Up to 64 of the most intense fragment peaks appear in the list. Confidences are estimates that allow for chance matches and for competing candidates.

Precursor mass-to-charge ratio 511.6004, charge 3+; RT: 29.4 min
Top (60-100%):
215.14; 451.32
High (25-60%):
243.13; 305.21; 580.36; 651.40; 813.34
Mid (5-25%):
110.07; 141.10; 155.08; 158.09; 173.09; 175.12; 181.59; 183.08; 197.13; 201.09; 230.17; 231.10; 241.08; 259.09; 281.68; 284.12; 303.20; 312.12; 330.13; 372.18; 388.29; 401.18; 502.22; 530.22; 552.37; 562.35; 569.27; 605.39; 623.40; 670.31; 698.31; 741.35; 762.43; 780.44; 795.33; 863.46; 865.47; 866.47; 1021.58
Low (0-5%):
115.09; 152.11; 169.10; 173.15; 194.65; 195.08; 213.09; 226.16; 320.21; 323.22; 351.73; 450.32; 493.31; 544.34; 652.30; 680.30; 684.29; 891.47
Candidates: {"EDREPADPATK[+304.2071]": "very strong"}
Modifications: a TMTpro tag on K11
Calculated mass: 1531.7803 Da
Mass error: -0.6 ppm
Share of listed intensity explained: 31%
Organism: Mus musculus
Neutral mass: 1531.779 Da
Ion assignments: 451.32 = y1+, 226.16 = y1++, 552.37 = y2+, 623.40 = y3+, 401.18 = b3+, 530.22 = b4+, 698.31 = b6+, 813.34 = b7+, 605.39 = y3-H2O+, 303.20 = y3-H2O++, 351.73 = y4-H2O++, 680.30 = b6-H2O+, 795.33 = b7-H2O+, 502.22 = a4+, 670.31 = a6+, 284.12 = internal PAD, 305.21 = tag ion

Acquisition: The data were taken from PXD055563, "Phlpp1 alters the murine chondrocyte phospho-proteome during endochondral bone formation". Sample origin: Mus musculus. Sample conditions: material: chondrocytes; extract: total protein (unenriched); fraction: 04. The proteins had been digested by trypsin. Run on Orbitrap Fusion Lumos.